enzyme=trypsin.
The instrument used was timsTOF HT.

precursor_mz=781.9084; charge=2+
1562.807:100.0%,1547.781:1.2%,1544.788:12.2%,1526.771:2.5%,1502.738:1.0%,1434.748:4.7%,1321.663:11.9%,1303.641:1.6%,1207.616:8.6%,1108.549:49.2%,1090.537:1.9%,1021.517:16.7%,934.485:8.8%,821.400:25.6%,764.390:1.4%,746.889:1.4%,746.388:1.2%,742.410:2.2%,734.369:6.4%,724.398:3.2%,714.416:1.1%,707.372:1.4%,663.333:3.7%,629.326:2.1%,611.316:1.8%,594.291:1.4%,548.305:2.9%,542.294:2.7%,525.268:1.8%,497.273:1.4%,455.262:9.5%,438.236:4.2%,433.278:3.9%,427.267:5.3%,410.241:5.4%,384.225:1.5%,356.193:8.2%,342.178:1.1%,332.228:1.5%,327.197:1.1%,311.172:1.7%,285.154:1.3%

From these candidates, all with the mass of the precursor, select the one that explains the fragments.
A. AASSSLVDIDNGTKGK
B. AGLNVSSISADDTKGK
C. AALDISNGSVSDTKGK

B, AGLNVSSISADDTKGK. Matched b and y ions: 3 for A, 18 for B and 4 for C.

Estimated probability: 99%
Explained peaks: 285.15 (GLN internal) | 332.23 (y3) | 356.19 (b4) | 384.23 (GLNV internal) | 427.27 (a5) | 433.28 (y4) | 438.24 (b5-17) | 455.26 (b5) | 525.27 (b6-17) | 542.29 (b6) | 548.31 (y5) | 611.32 (b7-18) | 629.33 (b7) | 663.33 (y6) | 714.42 (a8) | 724.40 (b8-18) | 734.37 (y7) | 742.41 (b8) | 746.39 (y15(2+)) | 746.89 (y15(2+) 13C) | 821.40 (y8) | 934.49 (y9) | 1021.52 (y10) | 1090.54 (y11-18) | 1108.55 (y11) | 1207.62 (y12) | 1303.64 (y13-18) | 1321.66 (y13) | 1434.75 (y14) | 1562.81 (precursor)